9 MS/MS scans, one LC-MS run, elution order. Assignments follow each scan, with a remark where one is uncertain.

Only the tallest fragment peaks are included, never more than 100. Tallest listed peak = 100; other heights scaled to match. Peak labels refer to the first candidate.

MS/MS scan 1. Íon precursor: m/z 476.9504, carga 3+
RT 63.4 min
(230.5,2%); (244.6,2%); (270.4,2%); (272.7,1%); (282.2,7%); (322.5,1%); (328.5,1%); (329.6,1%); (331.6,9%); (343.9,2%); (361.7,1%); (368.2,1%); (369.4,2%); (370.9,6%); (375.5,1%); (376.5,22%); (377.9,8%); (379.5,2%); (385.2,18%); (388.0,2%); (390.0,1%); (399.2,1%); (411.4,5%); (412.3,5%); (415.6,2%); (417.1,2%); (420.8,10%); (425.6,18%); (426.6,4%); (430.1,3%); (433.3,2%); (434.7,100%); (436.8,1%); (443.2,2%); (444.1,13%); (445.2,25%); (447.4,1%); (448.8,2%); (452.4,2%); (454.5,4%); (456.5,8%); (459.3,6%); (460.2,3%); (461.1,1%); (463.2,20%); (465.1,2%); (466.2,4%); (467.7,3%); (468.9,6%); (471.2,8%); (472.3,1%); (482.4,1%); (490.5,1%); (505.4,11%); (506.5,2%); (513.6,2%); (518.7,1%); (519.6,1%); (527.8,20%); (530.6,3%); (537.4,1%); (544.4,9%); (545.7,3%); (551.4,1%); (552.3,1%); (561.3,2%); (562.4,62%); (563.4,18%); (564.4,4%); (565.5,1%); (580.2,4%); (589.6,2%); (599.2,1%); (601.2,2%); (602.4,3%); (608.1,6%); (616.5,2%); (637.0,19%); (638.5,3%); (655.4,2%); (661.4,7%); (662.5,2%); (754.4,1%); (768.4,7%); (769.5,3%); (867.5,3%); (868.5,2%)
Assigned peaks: 376.5 = y1, 505.4 = y2, 562.4 = y3, 661.4 = y4, 331.6 = y4²⁺, 388.0 = y5²⁺, 768.4 = b6, 385.2 = b6²⁺, 867.5 = b7, 434.7 = b7²⁺, 463.2 = b8²⁺, 527.8 = b9²⁺, 544.4 = y3-H2O, 425.6 = b7-H2O²⁺, 471.2 = prec-H2O³⁺, 506.5 = y2 isotope, 563.4 = y3 isotope, 662.5 = y4 isotope, 769.5 = b6 isotope, 868.5 = b7 isotope
Top candidate: LREQQLVGEK(tmt) - almost certain
PTMs: a TMT 6/10/11-plex tag on K10
Molecular formula: C59[13C]4H110N17[15N]O19
Intensity explained: 60%
Backbone bonds with an ion: 5 of 9

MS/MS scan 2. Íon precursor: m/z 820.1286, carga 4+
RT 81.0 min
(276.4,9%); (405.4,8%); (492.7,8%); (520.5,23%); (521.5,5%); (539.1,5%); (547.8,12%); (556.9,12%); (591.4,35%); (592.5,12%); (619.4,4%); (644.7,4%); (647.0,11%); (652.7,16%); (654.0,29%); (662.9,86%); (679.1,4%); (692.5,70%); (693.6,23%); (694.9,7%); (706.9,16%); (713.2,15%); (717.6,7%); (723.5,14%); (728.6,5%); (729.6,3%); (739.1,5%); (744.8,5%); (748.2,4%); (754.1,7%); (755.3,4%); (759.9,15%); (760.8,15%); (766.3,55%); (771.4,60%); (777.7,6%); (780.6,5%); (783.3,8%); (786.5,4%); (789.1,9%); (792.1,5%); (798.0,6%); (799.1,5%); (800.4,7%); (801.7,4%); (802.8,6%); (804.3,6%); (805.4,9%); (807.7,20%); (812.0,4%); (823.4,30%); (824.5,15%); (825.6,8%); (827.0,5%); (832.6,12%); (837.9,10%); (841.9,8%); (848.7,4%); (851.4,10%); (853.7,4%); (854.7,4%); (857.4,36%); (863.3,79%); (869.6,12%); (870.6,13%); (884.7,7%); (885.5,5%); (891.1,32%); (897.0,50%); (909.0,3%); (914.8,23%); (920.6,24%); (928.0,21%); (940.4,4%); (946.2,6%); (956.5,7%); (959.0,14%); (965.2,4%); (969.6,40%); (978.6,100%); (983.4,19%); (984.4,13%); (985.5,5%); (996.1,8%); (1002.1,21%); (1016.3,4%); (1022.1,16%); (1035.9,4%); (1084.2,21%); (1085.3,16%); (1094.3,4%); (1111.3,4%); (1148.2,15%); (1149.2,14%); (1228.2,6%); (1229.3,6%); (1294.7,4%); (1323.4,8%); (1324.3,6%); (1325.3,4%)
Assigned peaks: 276.4 = y2, 405.4 = y3, 520.5 = y4, 692.5 = y6, 823.4 = y7, 713.2 = y12²⁺, 869.6 = y15²⁺, 728.6 = b6, 863.3 = b13²⁺, 652.7 = b15³⁺, 1084.2 = b17²⁺, 723.5 = b17³⁺, 1148.2 = b18²⁺, 1228.2 = b19²⁺, 591.4 = y5 or b5, 521.5 = y4 isotope, 693.6 = y6 isotope
Top candidate: SQEM(ox)VHLVNK(tmt)EPSETPDQC(cam)MTADETR - almost certain
PTMs: oxidation on M4, a TMT 6/10/11-plex tag on K10 and carbamidomethylation on C19
Molecular formula: C130[13C]4H218N37[15N]O51S3
Intensity explained: 26%
Backbone bonds with an ion: 12 of 25
Organism: Mus musculus

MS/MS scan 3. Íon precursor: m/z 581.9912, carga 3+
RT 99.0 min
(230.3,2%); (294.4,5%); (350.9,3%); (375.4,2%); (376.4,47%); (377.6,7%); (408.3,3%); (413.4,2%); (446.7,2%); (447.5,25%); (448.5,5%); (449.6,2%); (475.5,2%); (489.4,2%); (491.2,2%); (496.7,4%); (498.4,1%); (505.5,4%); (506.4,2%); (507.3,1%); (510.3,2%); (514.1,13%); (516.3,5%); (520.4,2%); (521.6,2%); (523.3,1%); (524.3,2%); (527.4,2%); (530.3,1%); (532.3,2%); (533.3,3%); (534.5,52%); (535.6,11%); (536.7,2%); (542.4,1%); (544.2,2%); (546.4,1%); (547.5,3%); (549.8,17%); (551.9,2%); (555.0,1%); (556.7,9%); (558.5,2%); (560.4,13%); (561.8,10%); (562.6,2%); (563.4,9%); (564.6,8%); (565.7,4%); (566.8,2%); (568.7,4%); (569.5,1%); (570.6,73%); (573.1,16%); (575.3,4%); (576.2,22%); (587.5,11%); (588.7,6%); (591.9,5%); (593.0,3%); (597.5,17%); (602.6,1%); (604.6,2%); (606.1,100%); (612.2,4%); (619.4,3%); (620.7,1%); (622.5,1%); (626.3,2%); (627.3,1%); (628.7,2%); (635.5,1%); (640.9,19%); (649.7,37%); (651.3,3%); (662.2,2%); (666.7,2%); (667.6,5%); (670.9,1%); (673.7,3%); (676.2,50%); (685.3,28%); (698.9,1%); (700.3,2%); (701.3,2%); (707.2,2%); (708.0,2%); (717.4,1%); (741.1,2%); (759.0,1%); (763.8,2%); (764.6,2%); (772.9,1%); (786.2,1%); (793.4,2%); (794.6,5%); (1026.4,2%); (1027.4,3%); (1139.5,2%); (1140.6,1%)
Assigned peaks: 376.4 = y1, 447.5 = y2, 534.5 = y3, 563.4 = b5, 514.1 = b9²⁺, 570.6 = b10²⁺, 606.1 = b11²⁺, 649.7 = b12²⁺, 685.3 = b13²⁺, 587.5 = y4-H2O, 408.3 = b4-H2O, 676.2 = b13-H2O²⁺, 561.8 = b10-H2O²⁺ or b10-NH3²⁺, 576.2 = prec-H2O³⁺, 377.6 = y1 isotope, 448.5 = y2 isotope, 535.6 = y3 isotope, 588.7 = y4-H2O isotope
Top candidate: AQIIHDSFNLASAK(tmt) - highly likely
PTMs: a TMT 6/10/11-plex tag on K14
Molecular formula: C75[13C]4H127N20[15N]O23
Intensity explained: 66%
Backbone bonds with an ion: 6 of 13
Organism: Mus musculus

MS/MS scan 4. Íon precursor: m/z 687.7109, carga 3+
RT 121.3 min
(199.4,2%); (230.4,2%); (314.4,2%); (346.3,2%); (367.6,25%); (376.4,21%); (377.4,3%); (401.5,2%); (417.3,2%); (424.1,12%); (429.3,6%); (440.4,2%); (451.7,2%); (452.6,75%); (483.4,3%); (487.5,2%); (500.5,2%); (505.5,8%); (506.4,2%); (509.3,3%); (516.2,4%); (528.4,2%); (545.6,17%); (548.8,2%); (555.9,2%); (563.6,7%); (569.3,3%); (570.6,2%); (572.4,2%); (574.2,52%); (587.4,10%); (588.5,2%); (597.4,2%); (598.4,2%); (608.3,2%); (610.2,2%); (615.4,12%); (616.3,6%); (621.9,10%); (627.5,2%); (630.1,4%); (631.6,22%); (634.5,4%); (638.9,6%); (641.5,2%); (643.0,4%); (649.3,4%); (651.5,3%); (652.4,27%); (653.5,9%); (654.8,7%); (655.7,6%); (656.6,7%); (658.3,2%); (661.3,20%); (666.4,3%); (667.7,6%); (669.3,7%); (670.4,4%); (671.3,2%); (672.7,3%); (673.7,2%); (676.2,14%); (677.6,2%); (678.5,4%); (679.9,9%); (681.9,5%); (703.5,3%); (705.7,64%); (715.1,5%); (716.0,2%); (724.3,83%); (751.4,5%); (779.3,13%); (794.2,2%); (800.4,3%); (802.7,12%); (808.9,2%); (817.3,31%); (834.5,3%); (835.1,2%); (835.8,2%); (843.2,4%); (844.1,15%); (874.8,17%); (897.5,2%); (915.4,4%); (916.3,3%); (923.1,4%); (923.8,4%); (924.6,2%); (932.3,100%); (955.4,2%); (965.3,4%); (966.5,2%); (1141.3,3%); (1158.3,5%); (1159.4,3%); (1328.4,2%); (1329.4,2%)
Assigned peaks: 376.4 = y1, 367.6 = y2²⁺, 424.1 = y3²⁺, 452.6 = y4²⁺, 545.6 = y5²⁺, 574.2 = y6²⁺, 631.6 = y7²⁺, 724.3 = y9²⁺, 817.3 = y10²⁺, 874.8 = y11²⁺, 932.3 = y12²⁺, 621.9 = y12³⁺, 429.3 = b4, 615.4 = b5, 800.4 = b7, 915.4 = b8, 608.3 = b11²⁺, 587.4 = a5, 377.4 = y1 isotope, 616.3 = b5 isotope, 916.3 = b8 isotope
Top candidate: VVDDWANDGWGLK(tmt)K(tmt) - almost certain
PTMs: a TMT 6/10/11-plex tag on K13 and a TMT 6/10/11-plex tag on K14
Molecular formula: C89[13C]8H147N21[15N]2O26
Intensity explained: 56%
Backbone bonds with an ion: 11 of 13
Organism: Mus musculus

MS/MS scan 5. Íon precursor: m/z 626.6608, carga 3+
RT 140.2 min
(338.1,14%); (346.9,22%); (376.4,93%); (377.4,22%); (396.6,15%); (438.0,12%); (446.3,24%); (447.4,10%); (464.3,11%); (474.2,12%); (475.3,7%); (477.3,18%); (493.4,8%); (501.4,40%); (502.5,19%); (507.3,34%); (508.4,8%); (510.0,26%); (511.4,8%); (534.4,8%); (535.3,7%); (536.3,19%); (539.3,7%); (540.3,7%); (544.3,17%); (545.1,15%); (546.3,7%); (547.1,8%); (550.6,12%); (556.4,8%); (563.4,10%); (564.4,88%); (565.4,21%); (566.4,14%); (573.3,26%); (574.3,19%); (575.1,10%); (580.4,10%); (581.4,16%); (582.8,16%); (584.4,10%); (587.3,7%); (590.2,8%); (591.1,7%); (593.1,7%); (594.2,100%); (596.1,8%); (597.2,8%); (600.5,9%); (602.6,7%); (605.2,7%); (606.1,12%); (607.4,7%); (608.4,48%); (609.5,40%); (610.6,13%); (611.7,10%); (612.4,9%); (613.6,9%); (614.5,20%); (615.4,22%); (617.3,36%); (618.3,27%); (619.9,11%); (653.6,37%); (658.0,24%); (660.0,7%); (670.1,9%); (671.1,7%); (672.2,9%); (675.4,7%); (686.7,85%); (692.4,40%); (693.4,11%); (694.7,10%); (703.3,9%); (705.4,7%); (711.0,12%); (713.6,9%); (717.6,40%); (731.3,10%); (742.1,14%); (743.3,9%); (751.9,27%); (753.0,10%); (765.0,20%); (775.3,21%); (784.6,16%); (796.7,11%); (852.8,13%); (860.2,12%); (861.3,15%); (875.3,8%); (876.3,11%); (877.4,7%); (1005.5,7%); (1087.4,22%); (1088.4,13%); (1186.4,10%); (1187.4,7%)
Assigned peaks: 376.4 = y1, 507.3 = y2, 564.4 = y3, 692.4 = y4, 346.9 = y4²⁺, 510.0 = y7²⁺, 653.6 = y10²⁺, 784.6 = y12²⁺, 474.2 = b3, 573.3 = b4, 731.3 = b6, 544.3 = b9²⁺, 594.2 = b10²⁺, 658.0 = b11²⁺, 686.7 = b12²⁺, 751.9 = b13²⁺, 675.4 = y4-NH3, 377.4 = y1 isotope, 508.4 = y2 isotope, 565.4 = y3 isotope, 693.4 = y4 isotope
Top candidate: YFYVSAEQVVQGMK(tmt) - almost certain
PTMs: a TMT 6/10/11-plex tag on K14
Molecular formula: C84[13C]4H133N18[15N]O24S
Intensity explained: 41%
Backbone bonds with an ion: 10 of 13
Organism: Mus musculus

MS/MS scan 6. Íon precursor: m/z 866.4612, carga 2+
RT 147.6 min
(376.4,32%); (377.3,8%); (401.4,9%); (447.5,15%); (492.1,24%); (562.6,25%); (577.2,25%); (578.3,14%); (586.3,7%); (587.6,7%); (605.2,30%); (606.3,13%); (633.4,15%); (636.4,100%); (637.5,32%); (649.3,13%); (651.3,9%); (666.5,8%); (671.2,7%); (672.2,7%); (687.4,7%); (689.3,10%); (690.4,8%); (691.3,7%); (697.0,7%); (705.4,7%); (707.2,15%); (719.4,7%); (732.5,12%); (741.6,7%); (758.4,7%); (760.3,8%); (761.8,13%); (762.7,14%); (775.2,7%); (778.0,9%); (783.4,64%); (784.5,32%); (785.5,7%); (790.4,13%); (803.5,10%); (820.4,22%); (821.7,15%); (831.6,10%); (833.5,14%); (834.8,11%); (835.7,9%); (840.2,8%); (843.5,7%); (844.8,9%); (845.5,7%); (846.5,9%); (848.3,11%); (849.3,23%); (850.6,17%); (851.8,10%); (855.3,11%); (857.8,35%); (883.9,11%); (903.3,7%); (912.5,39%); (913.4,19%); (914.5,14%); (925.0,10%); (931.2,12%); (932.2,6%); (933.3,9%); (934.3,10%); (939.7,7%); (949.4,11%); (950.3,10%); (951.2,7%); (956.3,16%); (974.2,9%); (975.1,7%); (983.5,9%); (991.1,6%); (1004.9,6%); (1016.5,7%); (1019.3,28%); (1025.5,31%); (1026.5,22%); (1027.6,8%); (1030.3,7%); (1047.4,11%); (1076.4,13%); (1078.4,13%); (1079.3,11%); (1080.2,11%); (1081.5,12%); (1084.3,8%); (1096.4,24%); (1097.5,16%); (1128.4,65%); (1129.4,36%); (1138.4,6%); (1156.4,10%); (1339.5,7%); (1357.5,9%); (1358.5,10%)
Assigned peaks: 376.4 = y1, 636.4 = y3, 783.4 = y4, 912.5 = y5, 1025.5 = y6, 707.2 = b7, 820.4 = b8, 949.4 = b9, 1096.4 = b10, 577.2 = b6-NH3, 689.3 = b7-H2O, 1339.5 = b12-NH3, 857.8 = prec-H2O²⁺, 377.3 = y1 isotope, 637.5 = y3 isotope, 784.5 = y4 isotope, 913.4 = y5 isotope, 1026.5 = y6 isotope, 1097.5 = b10 isotope
Top candidate: SSASFNIIEFPYK(tmt) - almost certain
PTMs: a TMT 6/10/11-plex tag on K13
Molecular formula: C79[13C]4H123N16[15N]O23
Intensity explained: 36%
Backbone bonds with an ion: 5 of 12
Organism: Mus musculus

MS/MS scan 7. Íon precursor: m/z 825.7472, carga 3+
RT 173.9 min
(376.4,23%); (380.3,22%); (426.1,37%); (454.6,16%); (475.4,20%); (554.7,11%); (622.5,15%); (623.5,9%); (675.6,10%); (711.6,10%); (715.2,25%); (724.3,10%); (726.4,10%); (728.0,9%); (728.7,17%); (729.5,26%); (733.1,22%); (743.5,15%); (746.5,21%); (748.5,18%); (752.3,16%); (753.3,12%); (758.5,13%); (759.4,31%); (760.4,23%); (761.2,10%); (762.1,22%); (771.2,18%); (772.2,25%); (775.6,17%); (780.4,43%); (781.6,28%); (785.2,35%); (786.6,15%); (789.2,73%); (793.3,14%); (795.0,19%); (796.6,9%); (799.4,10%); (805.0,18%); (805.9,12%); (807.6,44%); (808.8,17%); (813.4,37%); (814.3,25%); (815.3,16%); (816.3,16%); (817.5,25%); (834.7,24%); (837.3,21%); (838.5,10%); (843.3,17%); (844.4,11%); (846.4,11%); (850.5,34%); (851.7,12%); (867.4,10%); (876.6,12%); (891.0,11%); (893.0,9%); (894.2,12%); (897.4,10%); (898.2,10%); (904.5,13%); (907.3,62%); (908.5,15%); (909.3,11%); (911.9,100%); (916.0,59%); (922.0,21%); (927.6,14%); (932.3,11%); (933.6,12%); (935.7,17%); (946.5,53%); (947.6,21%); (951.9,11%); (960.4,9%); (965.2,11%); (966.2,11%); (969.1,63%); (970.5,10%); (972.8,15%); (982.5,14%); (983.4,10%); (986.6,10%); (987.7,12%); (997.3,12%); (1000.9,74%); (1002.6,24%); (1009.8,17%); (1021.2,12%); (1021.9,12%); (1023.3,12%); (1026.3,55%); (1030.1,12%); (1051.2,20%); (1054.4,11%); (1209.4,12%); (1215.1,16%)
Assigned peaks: 376.4 = y1, 475.4 = y2, 622.5 = y3, 850.5 = y5, 907.3 = y6, 762.1 = y12²⁺, 785.2 = b14²⁺, 813.4 = b15²⁺, 927.6 = b17²⁺, 1000.9 = b18²⁺, 851.7 = y5 isotope
Top candidate: FC(cam)VSDTENNLGFALGPMFVK(tmt) - more likely than not

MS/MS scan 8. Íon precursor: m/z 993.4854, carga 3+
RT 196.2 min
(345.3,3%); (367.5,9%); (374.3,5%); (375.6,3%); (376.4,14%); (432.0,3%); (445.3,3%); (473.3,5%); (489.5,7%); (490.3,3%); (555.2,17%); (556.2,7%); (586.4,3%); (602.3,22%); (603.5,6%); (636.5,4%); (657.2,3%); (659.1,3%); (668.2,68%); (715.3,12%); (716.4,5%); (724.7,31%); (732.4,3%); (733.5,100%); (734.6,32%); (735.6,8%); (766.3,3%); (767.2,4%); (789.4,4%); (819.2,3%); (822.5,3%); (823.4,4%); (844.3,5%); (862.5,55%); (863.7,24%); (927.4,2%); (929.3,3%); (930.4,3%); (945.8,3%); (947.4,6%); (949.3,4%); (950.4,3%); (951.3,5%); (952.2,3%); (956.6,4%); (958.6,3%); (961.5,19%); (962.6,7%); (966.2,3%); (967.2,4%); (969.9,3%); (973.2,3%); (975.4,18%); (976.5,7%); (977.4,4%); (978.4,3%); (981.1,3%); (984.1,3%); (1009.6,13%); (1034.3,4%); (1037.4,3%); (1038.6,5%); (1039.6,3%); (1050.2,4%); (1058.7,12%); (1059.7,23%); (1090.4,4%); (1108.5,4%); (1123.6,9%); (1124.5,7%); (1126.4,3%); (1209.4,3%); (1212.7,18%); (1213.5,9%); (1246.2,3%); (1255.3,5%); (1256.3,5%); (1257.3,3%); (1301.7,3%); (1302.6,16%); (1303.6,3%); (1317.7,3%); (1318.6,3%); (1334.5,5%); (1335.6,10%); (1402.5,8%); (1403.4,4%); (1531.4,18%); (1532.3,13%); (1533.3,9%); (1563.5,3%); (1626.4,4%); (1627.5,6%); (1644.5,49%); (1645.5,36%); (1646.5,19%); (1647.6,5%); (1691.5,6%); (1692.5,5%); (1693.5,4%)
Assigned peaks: 376.4 = y1, 636.5 = y3, 733.5 = y4, 367.5 = y4²⁺, 961.5 = y6, 668.2 = y9²⁺, 724.7 = y10²⁺, 1212.7 = y18²⁺, 345.3 = b3, 555.2 = b5, 767.2 = b7, 1126.4 = b10, 1255.3 = b11, 1402.5 = b12, 1531.4 = b13, 766.3 = b13²⁺, 1644.5 = b14, 1009.6 = b17²⁺, 1058.7 = b18²⁺, 1123.6 = b19²⁺, 715.3 = y4-H2O, 862.5 = y5 or y12²⁺, 556.2 = b5 isotope, 716.4 = y4-H2O isotope, 734.6 = y4 isotope, 962.6 = y6 isotope, 1256.3 = b11 isotope, 1403.4 = b12 isotope, 1532.3 = b13 isotope, 1645.5 = b14 isotope
Top candidate: SQEPLPDDDEEFELPEFVEPFLK(tmt) - almost certain
PTMs: a TMT 6/10/11-plex tag on K23
Molecular formula: C134[13C]4H201N26[15N]O46
Intensity explained: 60%
Backbone bonds with an ion: 13 of 22
Organism: Mus musculus

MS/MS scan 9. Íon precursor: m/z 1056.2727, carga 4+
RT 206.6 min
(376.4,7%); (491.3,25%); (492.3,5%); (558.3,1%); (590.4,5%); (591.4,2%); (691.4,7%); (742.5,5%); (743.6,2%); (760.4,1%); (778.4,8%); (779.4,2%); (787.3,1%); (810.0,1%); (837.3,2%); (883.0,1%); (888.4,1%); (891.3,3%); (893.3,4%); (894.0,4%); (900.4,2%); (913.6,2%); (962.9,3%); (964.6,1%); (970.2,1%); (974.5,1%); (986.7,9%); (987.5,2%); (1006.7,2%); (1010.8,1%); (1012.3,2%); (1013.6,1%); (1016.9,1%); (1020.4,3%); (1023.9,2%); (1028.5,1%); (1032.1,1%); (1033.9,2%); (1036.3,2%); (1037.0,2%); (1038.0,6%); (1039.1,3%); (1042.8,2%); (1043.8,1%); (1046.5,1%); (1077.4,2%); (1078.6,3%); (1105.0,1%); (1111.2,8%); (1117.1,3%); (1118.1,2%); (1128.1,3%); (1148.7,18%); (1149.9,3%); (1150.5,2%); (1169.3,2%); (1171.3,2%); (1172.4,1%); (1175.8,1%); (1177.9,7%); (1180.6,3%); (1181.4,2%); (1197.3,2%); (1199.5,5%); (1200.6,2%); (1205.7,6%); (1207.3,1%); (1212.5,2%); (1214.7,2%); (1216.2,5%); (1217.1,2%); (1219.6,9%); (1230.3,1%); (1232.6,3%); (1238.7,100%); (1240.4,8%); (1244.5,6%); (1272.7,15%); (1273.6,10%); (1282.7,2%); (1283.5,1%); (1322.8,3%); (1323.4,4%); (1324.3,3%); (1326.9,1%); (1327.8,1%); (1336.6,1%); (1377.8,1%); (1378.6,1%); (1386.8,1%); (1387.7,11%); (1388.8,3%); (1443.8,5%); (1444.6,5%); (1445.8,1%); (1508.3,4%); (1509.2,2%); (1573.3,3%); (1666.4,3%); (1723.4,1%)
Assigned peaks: 376.4 = y1, 491.3 = y2, 590.4 = y3, 691.4 = y4, 778.4 = y5, 1077.4 = y8, 1216.2 = b18²⁺, 1272.7 = b19²⁺, 1323.4 = b20²⁺, 1443.8 = b22²⁺, 1508.3 = b23²⁺, 986.7 = b14²⁺ or y16-H2O²⁺, 492.3 = y2 isotope, 591.4 = y3 isotope, 779.4 = y5 isotope
Top candidate: (tmt)-VAYTEADYYHTELWMEQALTQLEEGELSTVDK(tmt) as its M+1 isotope - almost certain
PTMs: a TMT 6/10/11-plex tag on the N-terminus and a TMT 6/10/11-plex tag on K32
Molecular formula: C183[13C]8H288N40[15N]2O63S
Intensity explained: 24%
Backbone bonds with an ion: 11 of 31
Organism: Mus musculus

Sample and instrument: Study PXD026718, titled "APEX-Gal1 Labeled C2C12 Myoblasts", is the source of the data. This one is from Mus musculus. Lysate methanol-precipitated, dissolved in urea, reduced with TCEP, alkylated with iodoacetamide, biotinylated proteins enriched on streptavidin beads, trypsin digested, TMT labeled and pooled; EASY PepMap RSLC C18 nanoLC on Orbitrap Fusion Tribrid. Sample conditions: strain: C2C12; material: myoblast cells; treatment: APEX-galectin-1 proximity labeling; extract: streptavidin enrichment of biotinylated proteins. The digesting enzyme was trypsin. Acquisition: CID on Orbitrap Fusion. Fragments were measured at unit resolution, so match them within 0.5 m/z.